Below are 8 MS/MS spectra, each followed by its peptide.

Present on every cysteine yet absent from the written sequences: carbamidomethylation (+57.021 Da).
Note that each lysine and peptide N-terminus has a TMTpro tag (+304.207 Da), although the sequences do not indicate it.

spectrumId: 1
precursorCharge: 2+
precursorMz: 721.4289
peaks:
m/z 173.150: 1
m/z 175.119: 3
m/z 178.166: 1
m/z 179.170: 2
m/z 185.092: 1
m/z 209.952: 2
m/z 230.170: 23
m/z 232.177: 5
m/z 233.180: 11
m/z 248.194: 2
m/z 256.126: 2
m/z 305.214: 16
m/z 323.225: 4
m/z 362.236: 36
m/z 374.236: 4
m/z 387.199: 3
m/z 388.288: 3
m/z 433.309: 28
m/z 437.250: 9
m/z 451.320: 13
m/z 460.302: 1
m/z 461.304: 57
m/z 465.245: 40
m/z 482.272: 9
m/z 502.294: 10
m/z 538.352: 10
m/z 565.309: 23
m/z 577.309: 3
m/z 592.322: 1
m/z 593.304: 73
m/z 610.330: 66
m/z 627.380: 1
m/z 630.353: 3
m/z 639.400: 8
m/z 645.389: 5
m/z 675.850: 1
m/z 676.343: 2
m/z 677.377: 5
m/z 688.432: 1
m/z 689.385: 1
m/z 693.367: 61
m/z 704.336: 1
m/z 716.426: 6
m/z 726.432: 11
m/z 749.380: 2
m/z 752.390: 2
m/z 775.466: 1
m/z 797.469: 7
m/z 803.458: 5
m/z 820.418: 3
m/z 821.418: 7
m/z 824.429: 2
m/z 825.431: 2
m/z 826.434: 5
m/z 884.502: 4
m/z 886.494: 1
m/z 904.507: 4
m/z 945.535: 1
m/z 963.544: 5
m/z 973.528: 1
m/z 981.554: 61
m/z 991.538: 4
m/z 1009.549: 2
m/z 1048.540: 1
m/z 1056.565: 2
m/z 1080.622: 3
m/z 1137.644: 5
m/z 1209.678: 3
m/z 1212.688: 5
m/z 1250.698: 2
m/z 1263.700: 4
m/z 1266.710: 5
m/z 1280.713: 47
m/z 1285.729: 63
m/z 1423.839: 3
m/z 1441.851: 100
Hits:
#1 GVPSASTSK - 99%
Peaks accounted for: 256.126 is internal PSA | 305.214 is whole tag | 362.236 is b(1) | 433.309 is a(2) | 451.320 is y(1) | 461.304 is b(2) | 482.272 is y(7)-18(2+) | 538.352 is y(2) | 627.380 is b(4)-18 | 639.400 is y(3) | 645.389 is b(4) | 688.432 is a(5) | 716.426 is b(5) | 726.432 is y(4) | 775.466 is a(6) | 797.469 is y(5) | 803.458 is b(6) | 884.502 is y(6) | 886.494 is b(7)-18 | 904.507 is b(7) | 963.544 is y(7)-18 | 973.528 is b(8)-18 | 981.554 is y(7) | 991.538 is b(8) | 1080.622 is y(8) | 1441.851 is p

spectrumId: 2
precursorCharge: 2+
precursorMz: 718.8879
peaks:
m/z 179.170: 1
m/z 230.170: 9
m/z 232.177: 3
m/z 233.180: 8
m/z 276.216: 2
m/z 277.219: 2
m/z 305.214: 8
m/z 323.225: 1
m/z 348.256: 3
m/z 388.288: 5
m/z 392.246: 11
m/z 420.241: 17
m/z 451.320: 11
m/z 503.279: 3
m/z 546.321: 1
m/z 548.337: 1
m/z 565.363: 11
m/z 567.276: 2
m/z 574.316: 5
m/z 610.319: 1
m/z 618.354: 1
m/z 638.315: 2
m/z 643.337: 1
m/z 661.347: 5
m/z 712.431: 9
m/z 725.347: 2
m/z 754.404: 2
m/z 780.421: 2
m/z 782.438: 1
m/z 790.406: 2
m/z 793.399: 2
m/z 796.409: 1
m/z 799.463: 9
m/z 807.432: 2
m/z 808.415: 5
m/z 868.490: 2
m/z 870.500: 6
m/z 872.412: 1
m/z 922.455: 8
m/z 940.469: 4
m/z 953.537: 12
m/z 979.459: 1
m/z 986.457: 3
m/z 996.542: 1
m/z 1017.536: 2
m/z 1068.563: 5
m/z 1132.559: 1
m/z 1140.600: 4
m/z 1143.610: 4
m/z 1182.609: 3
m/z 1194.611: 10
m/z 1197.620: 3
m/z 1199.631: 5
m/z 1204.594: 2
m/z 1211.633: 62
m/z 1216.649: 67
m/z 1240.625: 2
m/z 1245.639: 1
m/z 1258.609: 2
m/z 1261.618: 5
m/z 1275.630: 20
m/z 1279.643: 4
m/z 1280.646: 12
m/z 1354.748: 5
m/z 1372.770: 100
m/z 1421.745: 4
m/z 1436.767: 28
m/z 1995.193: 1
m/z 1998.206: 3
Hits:
#1 DM[Oxidation]ASFNK - 99%
Peaks accounted for: 305.214 is whole tag | 392.246 is a(1) | 420.241 is b(1) | 451.320 is y(1) | 503.279 is b(2)-64 | 548.337 is y(2)-17 | 565.363 is y(2) | 567.276 is b(2) | 574.316 is b(3)-64 | 610.319 is a(3) | 638.315 is b(3) | 661.347 is b(4)-64 | 712.431 is y(3) | 725.347 is b(4) | 782.438 is y(4)-17 | 799.463 is y(4) | 808.415 is b(5)-64 | 870.500 is y(5) | 872.412 is b(5) | 922.455 is b(6)-64 | 953.537 is y(6)-64 | 986.457 is b(6) | 1017.536 is y(6) | 1436.767 is p

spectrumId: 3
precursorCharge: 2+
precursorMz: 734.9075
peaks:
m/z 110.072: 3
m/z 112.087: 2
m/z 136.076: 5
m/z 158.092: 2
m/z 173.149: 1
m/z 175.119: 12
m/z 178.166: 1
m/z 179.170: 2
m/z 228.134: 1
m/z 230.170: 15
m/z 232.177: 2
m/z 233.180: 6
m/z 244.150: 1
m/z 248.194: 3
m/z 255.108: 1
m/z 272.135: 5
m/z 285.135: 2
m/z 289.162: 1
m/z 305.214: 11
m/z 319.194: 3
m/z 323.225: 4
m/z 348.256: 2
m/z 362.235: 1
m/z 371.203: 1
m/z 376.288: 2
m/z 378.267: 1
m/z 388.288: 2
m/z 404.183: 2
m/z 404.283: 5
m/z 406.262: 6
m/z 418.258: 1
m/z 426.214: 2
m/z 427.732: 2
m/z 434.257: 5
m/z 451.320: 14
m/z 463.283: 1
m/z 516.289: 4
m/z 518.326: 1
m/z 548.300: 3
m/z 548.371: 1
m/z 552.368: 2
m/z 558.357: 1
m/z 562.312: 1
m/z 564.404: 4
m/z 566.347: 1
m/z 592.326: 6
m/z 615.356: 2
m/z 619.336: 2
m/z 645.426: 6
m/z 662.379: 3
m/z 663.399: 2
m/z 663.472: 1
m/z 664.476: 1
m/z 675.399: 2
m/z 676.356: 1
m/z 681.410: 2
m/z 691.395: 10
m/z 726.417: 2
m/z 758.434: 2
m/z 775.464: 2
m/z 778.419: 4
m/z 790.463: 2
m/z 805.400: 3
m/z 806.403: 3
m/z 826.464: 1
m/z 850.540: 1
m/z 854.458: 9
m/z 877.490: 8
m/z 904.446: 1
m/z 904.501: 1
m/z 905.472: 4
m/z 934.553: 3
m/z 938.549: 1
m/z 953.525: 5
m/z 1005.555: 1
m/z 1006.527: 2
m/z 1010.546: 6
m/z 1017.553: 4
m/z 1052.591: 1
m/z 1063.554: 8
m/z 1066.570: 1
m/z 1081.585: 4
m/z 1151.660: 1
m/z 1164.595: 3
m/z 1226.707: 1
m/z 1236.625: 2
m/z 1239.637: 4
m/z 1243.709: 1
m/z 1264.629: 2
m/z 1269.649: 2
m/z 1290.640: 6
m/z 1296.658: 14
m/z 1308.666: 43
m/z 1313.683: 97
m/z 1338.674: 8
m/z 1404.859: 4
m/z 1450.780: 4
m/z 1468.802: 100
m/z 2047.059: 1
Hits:
#1 TGEVYVGAVNR - 99%
Peaks accounted for: 112.087 is R-17 immonium | 136.076 is Y immonium | 158.092 is y(1)-17 | 175.119 is y(1) | 272.135 is y(2)-17 | 289.162 is y(2) | 305.214 is whole tag | 371.203 is y(3)-17 | 378.267 is a(1) | 406.262 is b(1) | 463.283 is b(2) | 516.289 is y(5) | 592.326 is b(3) | 615.356 is y(6) | 663.399 is a(4) | 691.395 is b(4) | 778.419 is y(7) | 826.464 is a(5) | 854.458 is b(5) | 877.490 is y(8) | 953.525 is b(6) | 1006.527 is y(9) | 1010.546 is b(7) | 1063.554 is y(10) | 1081.585 is b(8) | 1468.802 is p

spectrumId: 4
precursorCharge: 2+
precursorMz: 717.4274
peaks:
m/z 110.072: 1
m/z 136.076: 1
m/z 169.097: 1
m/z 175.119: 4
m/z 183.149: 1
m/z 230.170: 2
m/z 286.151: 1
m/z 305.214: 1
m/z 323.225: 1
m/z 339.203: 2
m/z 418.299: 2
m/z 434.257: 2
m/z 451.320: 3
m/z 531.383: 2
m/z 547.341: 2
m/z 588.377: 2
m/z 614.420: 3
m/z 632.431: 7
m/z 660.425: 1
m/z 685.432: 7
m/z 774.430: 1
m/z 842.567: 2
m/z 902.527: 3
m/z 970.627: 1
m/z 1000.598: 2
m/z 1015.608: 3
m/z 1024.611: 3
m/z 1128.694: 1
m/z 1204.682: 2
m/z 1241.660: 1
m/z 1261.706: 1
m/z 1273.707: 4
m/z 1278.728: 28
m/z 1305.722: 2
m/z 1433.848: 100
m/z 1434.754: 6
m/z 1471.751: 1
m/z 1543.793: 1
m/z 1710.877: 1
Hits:
#1 ELLGQGLLMR - 90%
Peaks accounted for: 175.119 is y(1) | 305.214 is whole tag | 434.257 is b(1) | 547.341 is b(2) | 632.431 is a(3) | 660.425 is b(3) | 774.430 is y(7) | 902.527 is b(6) | 1000.598 is y(9) | 1015.608 is b(7) | 1128.694 is b(8) | 1433.848 is p

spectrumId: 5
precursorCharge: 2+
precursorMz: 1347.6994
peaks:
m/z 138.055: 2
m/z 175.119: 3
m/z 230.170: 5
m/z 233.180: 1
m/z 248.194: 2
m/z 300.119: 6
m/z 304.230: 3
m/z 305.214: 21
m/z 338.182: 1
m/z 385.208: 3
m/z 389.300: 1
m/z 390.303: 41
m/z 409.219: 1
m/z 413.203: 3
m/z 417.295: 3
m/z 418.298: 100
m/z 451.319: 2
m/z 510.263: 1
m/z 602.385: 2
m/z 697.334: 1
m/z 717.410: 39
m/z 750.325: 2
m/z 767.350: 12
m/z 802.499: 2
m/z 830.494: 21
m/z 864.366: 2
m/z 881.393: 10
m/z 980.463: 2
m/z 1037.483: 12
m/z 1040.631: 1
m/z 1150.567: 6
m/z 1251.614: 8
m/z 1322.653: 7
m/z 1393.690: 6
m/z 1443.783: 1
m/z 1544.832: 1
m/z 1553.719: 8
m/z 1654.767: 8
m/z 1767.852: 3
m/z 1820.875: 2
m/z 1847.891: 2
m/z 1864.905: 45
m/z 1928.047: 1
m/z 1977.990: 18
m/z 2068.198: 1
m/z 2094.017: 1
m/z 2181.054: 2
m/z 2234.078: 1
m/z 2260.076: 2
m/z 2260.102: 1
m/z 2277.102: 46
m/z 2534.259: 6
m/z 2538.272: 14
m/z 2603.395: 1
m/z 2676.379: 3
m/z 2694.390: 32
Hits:
#1 IPSDIPLTCAATLGVNPCTAYR - 99%
Peaks accounted for: 175.119 is y(1) | 300.119 is internal PSD | 305.214 is whole tag | 338.182 is y(2) | 390.303 is a(1) | 409.219 is y(3) | 413.203 is internal PSDI | 418.298 is b(1) | 510.263 is y(4) | 602.385 is b(3) | 717.410 is b(4) | 750.325 is y(6)-17 | 767.350 is y(6) | 802.499 is a(5) | 830.494 is b(5) | 864.366 is y(7)-17 | 881.393 is y(7) | 980.463 is y(8) | 1037.483 is y(9) | 1040.631 is b(7) | 1150.567 is y(10) | 1251.614 is y(11) | 1322.653 is y(12) | 1393.690 is y(13) | 1443.783 is b(11) | 1544.832 is b(12) | 1553.719 is y(14) | 1654.767 is y(15) | 1767.852 is y(16) | 1847.891 is y(17)-17 | 1864.905 is y(17) | 1928.047 is b(16) | 1977.990 is y(18) | 2260.076 is y(21)-17 | 2277.102 is y(21) | 2694.390 is p

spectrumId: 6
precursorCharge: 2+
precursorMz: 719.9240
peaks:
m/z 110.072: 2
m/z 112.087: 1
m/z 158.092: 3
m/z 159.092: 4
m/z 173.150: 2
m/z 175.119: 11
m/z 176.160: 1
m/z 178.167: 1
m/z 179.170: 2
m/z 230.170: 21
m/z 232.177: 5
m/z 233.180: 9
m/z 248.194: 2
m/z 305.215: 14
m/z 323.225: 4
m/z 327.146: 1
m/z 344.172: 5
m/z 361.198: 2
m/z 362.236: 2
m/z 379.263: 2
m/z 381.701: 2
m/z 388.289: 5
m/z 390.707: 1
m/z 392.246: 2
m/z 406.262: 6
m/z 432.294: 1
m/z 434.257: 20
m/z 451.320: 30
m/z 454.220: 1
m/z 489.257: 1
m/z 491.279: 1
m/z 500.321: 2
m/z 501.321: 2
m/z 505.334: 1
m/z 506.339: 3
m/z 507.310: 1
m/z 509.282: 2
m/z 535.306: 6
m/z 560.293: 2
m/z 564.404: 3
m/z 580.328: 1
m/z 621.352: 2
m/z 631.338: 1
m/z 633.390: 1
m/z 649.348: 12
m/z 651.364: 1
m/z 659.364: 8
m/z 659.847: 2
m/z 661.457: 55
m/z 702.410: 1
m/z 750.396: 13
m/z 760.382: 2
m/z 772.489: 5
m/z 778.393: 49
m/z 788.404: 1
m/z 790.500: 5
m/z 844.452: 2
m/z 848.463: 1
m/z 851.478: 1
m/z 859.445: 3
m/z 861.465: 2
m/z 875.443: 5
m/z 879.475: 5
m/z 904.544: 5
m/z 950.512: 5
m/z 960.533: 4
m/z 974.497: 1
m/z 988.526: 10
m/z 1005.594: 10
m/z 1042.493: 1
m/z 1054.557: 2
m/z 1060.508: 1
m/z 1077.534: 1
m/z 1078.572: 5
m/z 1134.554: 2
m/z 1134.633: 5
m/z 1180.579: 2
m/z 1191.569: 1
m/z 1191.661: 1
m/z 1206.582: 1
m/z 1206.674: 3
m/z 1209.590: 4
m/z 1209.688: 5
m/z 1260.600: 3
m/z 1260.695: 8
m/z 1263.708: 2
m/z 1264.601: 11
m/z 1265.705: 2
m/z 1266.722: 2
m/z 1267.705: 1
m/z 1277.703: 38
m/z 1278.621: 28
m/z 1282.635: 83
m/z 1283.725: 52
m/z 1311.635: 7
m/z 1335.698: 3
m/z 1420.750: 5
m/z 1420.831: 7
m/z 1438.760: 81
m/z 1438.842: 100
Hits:
#1 ETNEPLK - 99%
Peaks accounted for: 305.215 is whole tag | 406.262 is a(1) | 434.257 is b(1) | 451.320 is y(1) | 507.310 is a(2) | 535.306 is b(2) | 564.404 is y(2) | 621.352 is a(3) | 631.338 is b(3)-18 | 649.348 is b(3) | 661.457 is y(3) | 750.396 is a(4) | 760.382 is b(4)-18 | 772.489 is y(4)-18 | 778.393 is b(4) | 790.500 is y(4) | 875.443 is b(5) | 904.544 is y(5) | 960.533 is a(6) | 988.526 is b(6) | 1005.594 is y(6) | 1438.842 is p

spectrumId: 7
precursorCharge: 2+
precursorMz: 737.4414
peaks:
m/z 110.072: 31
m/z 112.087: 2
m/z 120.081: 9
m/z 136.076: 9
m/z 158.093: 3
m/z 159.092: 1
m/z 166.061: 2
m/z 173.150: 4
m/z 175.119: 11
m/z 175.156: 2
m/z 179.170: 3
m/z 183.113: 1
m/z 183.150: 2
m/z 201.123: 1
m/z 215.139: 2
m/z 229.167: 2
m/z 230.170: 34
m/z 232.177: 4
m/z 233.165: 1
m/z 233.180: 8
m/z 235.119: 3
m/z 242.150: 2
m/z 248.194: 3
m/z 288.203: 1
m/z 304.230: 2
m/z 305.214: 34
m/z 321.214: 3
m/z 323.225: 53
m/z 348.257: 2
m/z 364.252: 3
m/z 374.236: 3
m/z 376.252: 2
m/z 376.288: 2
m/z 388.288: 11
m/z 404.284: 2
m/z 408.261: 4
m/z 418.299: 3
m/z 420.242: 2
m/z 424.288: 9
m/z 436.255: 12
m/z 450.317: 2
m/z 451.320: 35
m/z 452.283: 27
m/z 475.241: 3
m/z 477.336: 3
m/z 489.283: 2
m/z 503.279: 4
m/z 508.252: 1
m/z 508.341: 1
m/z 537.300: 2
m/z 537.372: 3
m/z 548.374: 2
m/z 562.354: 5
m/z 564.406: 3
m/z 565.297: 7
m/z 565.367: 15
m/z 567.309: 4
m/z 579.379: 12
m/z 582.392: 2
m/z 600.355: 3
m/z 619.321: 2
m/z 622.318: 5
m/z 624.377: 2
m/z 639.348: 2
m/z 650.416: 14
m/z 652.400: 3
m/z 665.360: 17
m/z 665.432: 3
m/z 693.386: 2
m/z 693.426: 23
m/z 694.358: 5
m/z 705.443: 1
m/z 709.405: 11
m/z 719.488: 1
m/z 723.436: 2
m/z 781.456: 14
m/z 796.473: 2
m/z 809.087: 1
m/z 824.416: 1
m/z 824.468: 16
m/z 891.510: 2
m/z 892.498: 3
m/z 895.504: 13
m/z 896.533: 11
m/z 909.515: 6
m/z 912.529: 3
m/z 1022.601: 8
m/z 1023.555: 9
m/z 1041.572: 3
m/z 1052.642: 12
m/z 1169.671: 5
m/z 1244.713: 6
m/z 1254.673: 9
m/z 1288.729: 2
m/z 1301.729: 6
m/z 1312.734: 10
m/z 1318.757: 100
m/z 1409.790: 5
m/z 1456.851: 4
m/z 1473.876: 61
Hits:
#1 FLQMAQK - 99%
Peaks accounted for: 120.081 is F immonium | 305.214 is whole tag | 424.288 is a(1) | 451.320 is y(1) | 452.283 is b(1) | 537.372 is a(2) | 562.354 is y(2)-17 | 565.367 is b(2) | 579.379 is y(2) | 650.416 is y(3) | 665.432 is a(3) | 693.426 is b(3) | 781.456 is y(4) | 796.473 is a(4) | 824.468 is b(4) | 895.504 is b(5) | 909.515 is y(5) | 1022.601 is y(6) | 1023.555 is b(6) | 1473.876 is p

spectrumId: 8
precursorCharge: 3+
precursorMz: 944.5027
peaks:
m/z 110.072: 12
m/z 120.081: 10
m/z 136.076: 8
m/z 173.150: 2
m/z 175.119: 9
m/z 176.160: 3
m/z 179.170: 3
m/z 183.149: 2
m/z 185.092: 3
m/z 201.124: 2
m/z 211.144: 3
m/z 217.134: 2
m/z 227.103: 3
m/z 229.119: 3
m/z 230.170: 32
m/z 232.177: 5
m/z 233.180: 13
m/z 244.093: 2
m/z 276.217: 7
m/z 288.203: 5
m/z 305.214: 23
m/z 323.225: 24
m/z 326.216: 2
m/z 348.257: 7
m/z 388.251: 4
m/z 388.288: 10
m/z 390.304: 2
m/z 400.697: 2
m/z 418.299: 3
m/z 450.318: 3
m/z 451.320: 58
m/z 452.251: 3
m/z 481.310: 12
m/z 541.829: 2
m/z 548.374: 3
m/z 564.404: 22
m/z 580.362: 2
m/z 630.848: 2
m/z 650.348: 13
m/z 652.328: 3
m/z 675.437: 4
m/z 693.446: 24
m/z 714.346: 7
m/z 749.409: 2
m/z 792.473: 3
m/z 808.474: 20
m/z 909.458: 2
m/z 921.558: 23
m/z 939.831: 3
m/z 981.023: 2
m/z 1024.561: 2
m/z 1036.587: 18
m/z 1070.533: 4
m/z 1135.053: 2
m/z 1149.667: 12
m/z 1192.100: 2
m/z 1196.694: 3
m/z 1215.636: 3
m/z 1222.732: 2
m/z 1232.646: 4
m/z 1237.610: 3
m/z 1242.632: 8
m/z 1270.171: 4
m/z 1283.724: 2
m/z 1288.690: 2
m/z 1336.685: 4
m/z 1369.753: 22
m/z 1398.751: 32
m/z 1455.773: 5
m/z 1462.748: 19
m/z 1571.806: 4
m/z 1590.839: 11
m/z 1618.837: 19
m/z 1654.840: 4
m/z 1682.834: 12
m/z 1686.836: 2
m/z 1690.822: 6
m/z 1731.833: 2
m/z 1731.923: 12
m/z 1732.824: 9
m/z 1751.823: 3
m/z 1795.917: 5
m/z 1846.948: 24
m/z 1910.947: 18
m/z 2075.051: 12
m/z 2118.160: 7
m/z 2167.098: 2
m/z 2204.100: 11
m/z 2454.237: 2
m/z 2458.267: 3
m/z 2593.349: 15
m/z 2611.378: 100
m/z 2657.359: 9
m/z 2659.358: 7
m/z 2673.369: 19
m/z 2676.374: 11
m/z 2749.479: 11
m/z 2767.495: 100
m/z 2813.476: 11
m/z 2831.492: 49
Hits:
#1 M[Oxidation]FDKNSDGYIDLDELK - 99%
Peaks accounted for: 120.081 is F immonium | 136.076 is Y immonium | 305.214 is whole tag | 451.320 is y(1) | 452.251 is b(1) | 564.404 is y(2) | 630.848 is b(5)(2+) | 650.348 is b(3)-64 | 675.437 is y(3)-18 | 693.446 is y(3) | 714.346 is b(3) | 749.409 is internal DKNS | 808.474 is y(4) | 921.558 is y(5) | 1036.587 is y(6) | 1149.667 is y(7) | 1196.694 is b(5)-64 | 1283.724 is b(6)-64 | 1369.753 is y(9) | 1398.751 is b(7)-64 | 1455.773 is b(8)-64 | 1462.748 is b(7) | 1571.806 is y(11) | 1618.837 is b(9)-64 | 1654.840 is a(9) | 1682.834 is b(9) | 1731.923 is b(10)-64 | 1795.917 is b(10) | 1846.948 is b(11)-64 | 1910.947 is b(11) | 2075.051 is b(13)-64 | 2118.160 is y(13) | 2204.100 is b(14)-64 | 2831.492 is p

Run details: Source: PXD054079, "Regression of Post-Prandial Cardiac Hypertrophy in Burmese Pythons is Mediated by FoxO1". Source organism: Python bivittatus. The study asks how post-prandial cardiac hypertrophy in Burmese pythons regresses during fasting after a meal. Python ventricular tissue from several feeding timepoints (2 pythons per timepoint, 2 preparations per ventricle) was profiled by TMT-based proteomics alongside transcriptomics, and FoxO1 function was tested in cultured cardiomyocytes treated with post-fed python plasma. For digestion, trypsin was used. Acquisition was done on Q Exactive HF-X. Fragment m/z values are singly charged equivalents where a charge could be assigned, and as recorded otherwise.